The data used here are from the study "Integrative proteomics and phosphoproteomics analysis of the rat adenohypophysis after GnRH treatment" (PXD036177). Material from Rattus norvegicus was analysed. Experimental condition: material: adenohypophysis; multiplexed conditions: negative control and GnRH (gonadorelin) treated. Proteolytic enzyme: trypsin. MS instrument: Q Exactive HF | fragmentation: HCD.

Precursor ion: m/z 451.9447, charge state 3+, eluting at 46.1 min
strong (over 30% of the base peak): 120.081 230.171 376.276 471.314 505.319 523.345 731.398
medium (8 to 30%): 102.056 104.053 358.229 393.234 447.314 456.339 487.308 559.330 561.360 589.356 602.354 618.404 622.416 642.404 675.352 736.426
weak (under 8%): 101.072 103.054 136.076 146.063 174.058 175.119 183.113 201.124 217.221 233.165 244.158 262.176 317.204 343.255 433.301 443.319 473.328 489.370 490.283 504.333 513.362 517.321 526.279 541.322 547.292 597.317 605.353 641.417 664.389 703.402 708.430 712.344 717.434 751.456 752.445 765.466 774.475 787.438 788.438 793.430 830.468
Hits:
1. [TMT6plex]-YPVFLEK[TMT6plex] 99%
Calculated monoisotopic mass: 1352.8110 Da
Intensity explained: 47%
Cleavages seen: 6 of 6
Species: Rattus norvegicus
Measured neutral mass: 1352.812 Da
Ions assigned: y1 = 376.276, y2 = 505.319, y3 = 618.404, y4 = 765.466, b1 = 393.234, b2 = 490.283, b3 = 589.356, b4 = 736.426, y2-H2O = 487.308, y2-H2O 2+ = 244.158, a3 = 561.360, a4 = 708.430, Imm-E = 102.056, Imm-F = 120.081, Imm-Y = 136.076, cleaved tag = 230.171